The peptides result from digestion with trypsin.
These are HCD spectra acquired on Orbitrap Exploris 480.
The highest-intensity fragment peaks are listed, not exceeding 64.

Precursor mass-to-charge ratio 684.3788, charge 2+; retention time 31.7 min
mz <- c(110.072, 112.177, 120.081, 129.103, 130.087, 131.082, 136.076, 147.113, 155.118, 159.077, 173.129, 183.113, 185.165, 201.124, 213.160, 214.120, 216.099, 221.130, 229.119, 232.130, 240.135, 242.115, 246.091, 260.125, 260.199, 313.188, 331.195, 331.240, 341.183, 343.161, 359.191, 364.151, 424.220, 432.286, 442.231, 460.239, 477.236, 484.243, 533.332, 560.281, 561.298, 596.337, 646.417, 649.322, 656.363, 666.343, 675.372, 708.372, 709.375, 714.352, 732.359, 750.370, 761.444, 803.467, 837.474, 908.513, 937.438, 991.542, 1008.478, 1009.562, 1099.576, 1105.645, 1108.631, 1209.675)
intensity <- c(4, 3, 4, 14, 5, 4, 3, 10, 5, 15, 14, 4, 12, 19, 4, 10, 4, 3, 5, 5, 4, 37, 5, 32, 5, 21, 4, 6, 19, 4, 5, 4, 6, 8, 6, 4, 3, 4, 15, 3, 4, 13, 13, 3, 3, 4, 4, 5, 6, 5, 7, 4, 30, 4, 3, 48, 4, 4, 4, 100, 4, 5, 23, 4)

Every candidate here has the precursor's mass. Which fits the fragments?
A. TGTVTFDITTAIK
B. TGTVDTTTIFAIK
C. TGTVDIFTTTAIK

Option A. Counting the matched b and y ions gives 15 for A, 9 for B and 11 for C.

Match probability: 99%
Peak identities:
120.081: immonium F
129.103: y1-H2O
130.087: y1-NH3
131.082: a2
147.113: y1
159.077: b2
173.129: int(TV-CO)
183.113: int(TV-H2O)
201.124: int(TV)
229.119: int(DI)
232.130: a3
242.115: b3-H2O
260.125: b3
260.199: y2
331.240: y3
341.183: b4-H2O
359.191: b4
364.151: int(TFD)
432.286: y4
442.231: b5-H2O
460.239: b5
477.236: int(TFDI)
533.332: y5
596.337: y11-H2O^2+
646.417: y6
675.372: precursor-H2O^2+
761.444: y7
908.513: y8
991.542: y9-H2O
1009.562: y9
1108.631: y10
1209.675: y11